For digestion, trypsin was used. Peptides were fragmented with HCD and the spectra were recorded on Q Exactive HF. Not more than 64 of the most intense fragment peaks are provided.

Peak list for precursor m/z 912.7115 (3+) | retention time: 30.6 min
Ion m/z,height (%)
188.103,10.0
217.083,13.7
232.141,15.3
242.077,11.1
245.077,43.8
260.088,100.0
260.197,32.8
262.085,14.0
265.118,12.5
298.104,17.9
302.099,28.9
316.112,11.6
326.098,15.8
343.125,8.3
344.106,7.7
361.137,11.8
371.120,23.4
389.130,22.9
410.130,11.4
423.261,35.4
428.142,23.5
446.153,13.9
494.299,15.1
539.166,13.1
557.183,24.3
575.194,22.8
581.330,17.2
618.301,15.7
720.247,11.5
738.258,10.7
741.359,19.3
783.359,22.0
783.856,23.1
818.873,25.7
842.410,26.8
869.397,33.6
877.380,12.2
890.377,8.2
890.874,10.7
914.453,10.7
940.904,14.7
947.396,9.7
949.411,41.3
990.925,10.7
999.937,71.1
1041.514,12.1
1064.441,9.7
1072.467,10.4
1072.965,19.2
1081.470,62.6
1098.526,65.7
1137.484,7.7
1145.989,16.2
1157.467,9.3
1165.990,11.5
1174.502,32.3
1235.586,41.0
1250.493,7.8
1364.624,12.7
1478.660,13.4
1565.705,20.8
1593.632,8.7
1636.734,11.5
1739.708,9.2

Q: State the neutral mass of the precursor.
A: The expression (m/z − 1.00728) × 3 evaluates to 2735.113 Da.

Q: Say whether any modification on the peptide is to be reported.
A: Yes - carbamidomethylation on C9 and carbamidomethylation on C20.

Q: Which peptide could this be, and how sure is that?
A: SGDEGEYTC[+57.0215]TASNEHGQATC[+57.0215]SAYLK - 99%

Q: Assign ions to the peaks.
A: DE-CO internal at 217.083 | b_3-H2O at 242.077 | DE internal at 245.077 | b_3 at 260.088 | y_2 at 260.197 | TC[+57.0215] internal at 262.085 | YT internal at 265.118 | EGE-H2O internal at 298.104 | GDE internal at 302.099 | EGE internal at 316.112 | a_4 at 361.137 | b_4-H2O at 371.120 | b_4 at 389.130 | y_3 at 423.261 | b_5-H2O at 428.142 | b_5 at 446.153 | y_4 at 494.299 | b_6-H2O at 557.183 | b_6 at 575.194 | y_5 at 581.330 | y_11^2 at 618.301 | b_7-H2O at 720.247 | b_7 at 738.258 | y_6 at 741.359 | y_14^2 at 783.359 | y_14^2+i at 783.856 | y_15^2 at 818.873 | y_7 at 842.410 | y_16^2 at 869.397 | y_17-NH3^2 at 940.904 | y_17^2 at 949.411 | y_18-H2O^2 at 990.925 | y_18^2 at 999.937 | y_9 at 1041.514 | y_19-H2O^2 at 1072.467 | y_19-NH3^2 at 1072.965 | y_19^2 at 1081.470 | y_10 at 1098.526 | y_20-NH3^2 at 1137.484 | y_20^2 at 1145.989 | y_21-NH3^2 at 1165.990 | y_21^2 at 1174.502 | y_11 at 1235.586 | y_12 at 1364.624 | y_13 at 1478.660 | y_14 at 1565.705 | y_15 at 1636.734